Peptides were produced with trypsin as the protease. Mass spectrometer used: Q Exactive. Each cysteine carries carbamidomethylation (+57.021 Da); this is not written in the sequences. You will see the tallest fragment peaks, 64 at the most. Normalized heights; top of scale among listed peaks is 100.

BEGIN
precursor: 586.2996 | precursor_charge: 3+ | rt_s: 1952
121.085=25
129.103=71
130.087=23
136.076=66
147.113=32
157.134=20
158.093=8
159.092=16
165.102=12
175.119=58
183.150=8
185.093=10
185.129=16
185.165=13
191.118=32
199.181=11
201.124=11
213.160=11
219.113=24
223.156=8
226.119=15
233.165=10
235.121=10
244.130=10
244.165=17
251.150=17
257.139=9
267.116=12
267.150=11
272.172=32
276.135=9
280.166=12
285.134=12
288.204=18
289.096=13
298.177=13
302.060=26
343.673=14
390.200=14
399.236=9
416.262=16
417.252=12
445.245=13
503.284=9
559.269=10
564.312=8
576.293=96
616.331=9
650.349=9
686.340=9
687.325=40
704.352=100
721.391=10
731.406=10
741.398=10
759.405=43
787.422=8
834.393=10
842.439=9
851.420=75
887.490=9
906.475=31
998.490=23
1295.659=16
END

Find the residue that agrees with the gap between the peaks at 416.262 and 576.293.
Gap: 160.031 | Match: cysteine (C) with carbamidomethylation | Residue mass: 160.031

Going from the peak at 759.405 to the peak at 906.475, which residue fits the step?
With a residue mass of 147.068, phenylalanine (F) matches the gap of 147.070.

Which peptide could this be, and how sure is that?
FADKPSLFFQCQIR
Assignment confidence: confident

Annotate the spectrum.
158.093 = y1-NH3, 175.119 = y1, 185.093 = int PS, 191.118 = a2, 201.124 = int SL, 219.113 = b2, 244.130 = int DK, 276.135 = int FQ, 280.166 = int PSL-H2O, 288.204 = y2, 289.096 = int QC, 298.177 = int PSL, 399.236 = y3-NH3, 416.262 = y3, 445.245 = int PSLF, 559.269 = y4-NH3, 576.293 = y4, 687.325 = y5-NH3, 704.352 = y5, 731.406 = a7, 741.398 = b7-H2O, 759.405 = b7, 834.393 = y6-NH3, 851.420 = y6, 906.475 = b8, 998.490 = y7, 1295.659 = y10

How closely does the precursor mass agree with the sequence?
+0.2 ppm, based on a calculated m/z of 586.2995.

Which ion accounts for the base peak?
m/z 704.352 is identified as y5, representing the last 5 residues (QCQIR), charge 1+.

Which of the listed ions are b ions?
b2, b7 and b8.

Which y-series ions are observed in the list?
y1, y2, y3, y4, y5, y6, y7 and y10.